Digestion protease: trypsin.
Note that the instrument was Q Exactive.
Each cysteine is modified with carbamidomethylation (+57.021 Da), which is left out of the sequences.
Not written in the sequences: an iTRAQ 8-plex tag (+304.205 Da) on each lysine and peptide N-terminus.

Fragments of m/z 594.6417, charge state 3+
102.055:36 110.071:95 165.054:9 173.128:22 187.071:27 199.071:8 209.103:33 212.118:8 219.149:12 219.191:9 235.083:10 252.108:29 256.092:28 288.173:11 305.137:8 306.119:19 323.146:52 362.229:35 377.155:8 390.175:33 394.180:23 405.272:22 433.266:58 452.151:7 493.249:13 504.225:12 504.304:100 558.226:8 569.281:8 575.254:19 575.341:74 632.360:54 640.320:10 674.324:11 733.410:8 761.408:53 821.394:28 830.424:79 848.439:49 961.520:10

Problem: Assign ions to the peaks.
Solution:
* 390.175 = y_3
* 504.225 = y_4
* 575.254 = y_5
* 674.324 = y_6
* 821.394 = y_7
* 362.229 = b_1
* 433.266 = b_2
* 504.304 = b_3
* 575.341 = b_4
* 632.360 = b_5
* 761.408 = b_6
* 848.439 = b_7
* 961.520 = b_8
* 558.226 = y_5-NH3
* 830.424 = b_7-H2O
* 405.272 = a_2
* 733.410 = a_6
* 187.071 = internal-GE
* 209.103 = internal-HA
* 252.108 = internal-NH
* 323.146 = internal-ANH
* 394.180 = internal-ANHA
* 102.055 = E immonium
* 110.071 = H immonium

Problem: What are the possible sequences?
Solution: GAAAGESLFVANHAY (0.99)

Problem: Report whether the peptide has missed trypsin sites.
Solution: Zero missed sites.

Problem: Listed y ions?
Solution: y3, y4, y5, y6 and y7.